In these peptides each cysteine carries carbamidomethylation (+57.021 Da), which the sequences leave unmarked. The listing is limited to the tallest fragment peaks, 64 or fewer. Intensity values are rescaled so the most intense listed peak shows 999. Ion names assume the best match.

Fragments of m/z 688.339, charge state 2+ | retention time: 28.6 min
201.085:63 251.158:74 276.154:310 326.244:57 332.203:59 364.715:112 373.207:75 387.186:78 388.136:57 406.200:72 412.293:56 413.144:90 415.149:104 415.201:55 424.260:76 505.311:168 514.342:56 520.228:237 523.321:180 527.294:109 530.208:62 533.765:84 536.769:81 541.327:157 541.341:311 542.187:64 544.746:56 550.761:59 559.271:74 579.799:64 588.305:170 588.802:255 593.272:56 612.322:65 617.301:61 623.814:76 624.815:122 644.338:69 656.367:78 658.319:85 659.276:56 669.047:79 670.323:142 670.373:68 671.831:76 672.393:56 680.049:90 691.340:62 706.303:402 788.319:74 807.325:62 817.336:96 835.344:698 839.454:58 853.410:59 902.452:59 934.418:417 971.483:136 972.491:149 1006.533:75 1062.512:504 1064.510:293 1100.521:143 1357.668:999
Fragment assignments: 276.15 -> y2+, 520.23 -> y4+, 706.30 -> y5+, 835.34 -> y6+, 934.42 -> y7+, 1062.51 -> y8+, 588.31 -> y9++, 623.81 -> y10++, 201.09 -> b2+, 541.34 -> b5+, 670.37 -> b6+, 971.48 -> b8+, 1100.52 -> b9+, 550.76 -> b9++, 387.19 -> y3-H2O+, 817.34 -> y6-H2O+, 579.80 -> y9-NH3++, 424.26 -> b4-H2O+, 523.32 -> b5-H2O+, 412.29 -> ALKV internal, 972.49 -> b8+ isotope
Proposed sequence: EALKVEWDEEK - confident, 99%
PTMs: none | Molecular formula: C61H94N14O22 | Monoisotopic mass: 1374.6667 Da | Cleavages seen: 9 of 10 | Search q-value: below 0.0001 | Source protein: Aerobic-type carbon monoxide dehydrogenase, large subunit CoxL (CCNA_00021, A0A0H3C4A2) | Position in protein: 284-294 | Precursor neutral mass: 1374.663 Da | Stretches of unproven order: E10-K11

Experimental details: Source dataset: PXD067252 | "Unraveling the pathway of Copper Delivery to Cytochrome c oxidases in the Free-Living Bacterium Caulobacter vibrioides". Species: Caulobacter vibrioides NA1000. Sample conditions: strain: NA1000; material: whole cells. The protease here was trypsin. Acquisition was done on timsTOF Pro.